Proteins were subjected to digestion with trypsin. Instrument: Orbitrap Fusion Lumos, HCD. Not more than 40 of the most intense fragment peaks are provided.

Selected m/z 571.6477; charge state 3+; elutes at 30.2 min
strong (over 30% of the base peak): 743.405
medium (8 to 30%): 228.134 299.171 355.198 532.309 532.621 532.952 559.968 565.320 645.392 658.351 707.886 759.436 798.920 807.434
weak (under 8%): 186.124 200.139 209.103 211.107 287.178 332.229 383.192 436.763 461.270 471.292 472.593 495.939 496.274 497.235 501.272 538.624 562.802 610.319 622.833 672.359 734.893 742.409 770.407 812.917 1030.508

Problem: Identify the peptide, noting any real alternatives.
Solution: VQAVADKAVEELRER
Confidence: very strong

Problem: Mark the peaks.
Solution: y4^2+ 287.178; y8^2+ 501.272; y9^2+ 565.320; y10^2+ 622.833; y11^2+ 658.351; y12^2+ 707.886; y13^2+ 743.405; y13^3+ 495.939; y14^2+ 807.434; y14^3+ 538.624; b2 228.134; b3 299.171; y13-NH3^2+ 734.893; y14-NH3^2+ 798.920; b2-NH3 211.107; a2 200.139; y13^3+ M+1 496.274